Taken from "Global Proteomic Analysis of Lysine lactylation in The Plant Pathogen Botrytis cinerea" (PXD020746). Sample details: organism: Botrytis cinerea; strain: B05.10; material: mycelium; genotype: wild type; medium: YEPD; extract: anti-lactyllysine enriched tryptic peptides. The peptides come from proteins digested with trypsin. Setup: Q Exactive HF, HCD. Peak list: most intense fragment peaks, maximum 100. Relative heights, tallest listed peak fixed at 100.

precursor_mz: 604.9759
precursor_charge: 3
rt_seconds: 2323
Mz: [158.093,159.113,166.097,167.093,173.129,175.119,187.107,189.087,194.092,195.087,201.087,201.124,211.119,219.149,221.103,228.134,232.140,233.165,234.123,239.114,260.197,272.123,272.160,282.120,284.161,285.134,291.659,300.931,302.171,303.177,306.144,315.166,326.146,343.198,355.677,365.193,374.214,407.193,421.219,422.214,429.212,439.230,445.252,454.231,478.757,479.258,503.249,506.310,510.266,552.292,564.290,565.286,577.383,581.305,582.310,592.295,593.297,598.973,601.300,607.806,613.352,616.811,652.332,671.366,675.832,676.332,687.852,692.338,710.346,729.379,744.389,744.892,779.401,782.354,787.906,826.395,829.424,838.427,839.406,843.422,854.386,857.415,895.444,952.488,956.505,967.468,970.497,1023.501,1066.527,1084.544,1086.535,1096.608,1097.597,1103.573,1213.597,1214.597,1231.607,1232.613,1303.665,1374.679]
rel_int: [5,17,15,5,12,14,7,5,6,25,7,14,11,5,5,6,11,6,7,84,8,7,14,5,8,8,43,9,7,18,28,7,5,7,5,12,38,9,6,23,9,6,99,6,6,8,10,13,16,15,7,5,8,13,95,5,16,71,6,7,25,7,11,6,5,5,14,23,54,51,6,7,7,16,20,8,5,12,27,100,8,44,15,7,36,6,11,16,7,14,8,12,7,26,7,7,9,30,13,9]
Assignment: HTSLAAEFINFHAAAGR
ID confidence: 0.99
Next best: none found
Molecular formula: C81H121N25O23 | Theoretical neutral mass: 1811.9067 Da | Precursor error: -0.5 ppm | Explained intensity: 78% | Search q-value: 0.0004 | Neutral mass: 1811.906 Da | Stretches of unproven order: none
Peak labels: 175.119 (y1), 232.140 (y2), 303.177 (y3), 374.214 (y4), 445.252 (y5), 582.310 (y6), 291.659 (y6^2), 729.379 (y7), 365.193 (y7^2), 843.422 (y8), 422.214 (y8^2), 956.505 (y9), 478.757 (y9^2), 1103.573 (y10), 552.292 (y10^2), 1232.613 (y11), 616.811 (y11^2), 1303.665 (y12), 652.332 (y12^2), 1374.679 (y13), 687.852 (y13^2), 744.389 (y14^2), 787.906 (y15^2), 838.427 (y16^2), 239.114 (b2), 326.146 (b3), 439.230 (b4), 510.266 (b5), 581.305 (b6), 710.346 (b7), 355.677 (b7^2), 857.415 (b8), 429.212 (b8^2), 970.497 (b9), 1084.544 (b10), 1231.607 (b11), 158.093 (y1-NH3), 565.286 (y6-NH3), 826.395 (y8-NH3), 779.401 (y15-NH3^2), 829.424 (y16-H2O^2), 221.103 (b2-H2O), 421.219 (b4-H2O), 692.338 (b7-H2O), 839.406 (b8-H2O), 952.488 (b9-H2O), 1066.527 (b10-H2O), 1213.597 (b11-H2O), 675.832 (b12-H2O^2), 211.119 (a2), 598.973 (prec-H2O^3), 173.129 (internal SL-CO), 189.087 (internal TS), 201.087 (internal AE), 201.124 (internal SL), 228.134 (internal IN), 272.123 (internal AAE), 272.160 (internal SLA), 284.161 (internal TSL-H2O), 285.134 (internal FH), 302.171 (internal TSL), 343.198 (internal SLAA), 676.332 (b12-H2O^2+i), 744.892 (y14^2+i), 1214.597 (b11-H2O+i)